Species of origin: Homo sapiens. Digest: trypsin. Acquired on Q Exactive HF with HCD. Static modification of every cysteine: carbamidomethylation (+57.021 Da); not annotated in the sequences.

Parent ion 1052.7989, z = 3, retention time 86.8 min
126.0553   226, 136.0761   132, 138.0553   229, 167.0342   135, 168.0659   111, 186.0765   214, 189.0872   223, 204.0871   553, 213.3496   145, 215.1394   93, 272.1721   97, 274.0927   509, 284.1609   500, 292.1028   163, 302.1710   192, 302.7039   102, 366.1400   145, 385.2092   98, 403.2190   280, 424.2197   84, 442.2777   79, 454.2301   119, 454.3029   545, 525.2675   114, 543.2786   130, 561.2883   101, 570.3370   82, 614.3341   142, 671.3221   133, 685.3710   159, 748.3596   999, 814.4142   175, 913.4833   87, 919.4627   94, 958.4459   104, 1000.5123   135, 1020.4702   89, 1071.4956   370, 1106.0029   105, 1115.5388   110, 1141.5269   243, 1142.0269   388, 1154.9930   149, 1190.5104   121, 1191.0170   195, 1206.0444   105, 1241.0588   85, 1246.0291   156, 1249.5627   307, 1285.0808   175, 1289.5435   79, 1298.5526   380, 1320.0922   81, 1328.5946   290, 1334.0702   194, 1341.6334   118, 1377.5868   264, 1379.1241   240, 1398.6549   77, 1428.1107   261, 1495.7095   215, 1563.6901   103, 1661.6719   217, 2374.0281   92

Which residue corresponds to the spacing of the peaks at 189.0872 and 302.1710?
The match is leucine or isoleucine (L/I): gap 113.0838, residue mass 113.0841.

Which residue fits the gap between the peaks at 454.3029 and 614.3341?
The distance between the peaks is 160.0312, which fits the residue mass of cysteine (C) with carbamidomethylation, 160.0306.

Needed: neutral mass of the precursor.
It is 3155.375 Da, since (m/z − 1.00728) × 3 gives that value.

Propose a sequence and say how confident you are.
TSITSASEAS[Phospho]PEHGPEPGPEDSVEACPPIK
P(correct): 99%

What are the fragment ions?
{"189.0872": "b2", "215.1394": "IT internal", "284.1609": "b3-H2O", "302.1710": "b3", "385.2092": "b4-H2O", "403.2190": "b4", "454.3029": "y4", "543.2786": "b6-H2O", "561.2883": "b6", "614.3341": "y5", "671.3221": "y12++", "685.3710": "y6", "748.3596": "y14++", "814.4142": "y7", "913.4833": "y8", "958.4459": "y18++", "1000.5123": "y9", "1071.4956": "y20++", "1106.0029": "y21-H3PO4++", "1115.5388": "y10", "1141.5269": "y22-H3PO4++", "1142.0269": "y22-H3PO4++ 13C", "1154.9930": "y21++", "1190.5104": "y22++", "1191.0170": "y22++ 13C", "1206.0444": "y23-H3PO4++", "1246.0291": "y23-H2O++", "1249.5627": "y24-H3PO4++", "1285.0808": "y25-H3PO4++", "1289.5435": "y24-H2O++", "1298.5526": "y24++", "1328.5946": "y26-H3PO4++", "1334.0702": "y25++", "1341.6334": "y12", "1377.5868": "y26++", "1379.1241": "y27-H3PO4++", "1398.6549": "y13", "1428.1107": "y27++", "1495.7095": "y14", "1563.6901": "b16-H3PO4", "1661.6719": "b16", "2374.0281": "b24-H3PO4"}

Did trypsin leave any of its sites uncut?
No site was missed.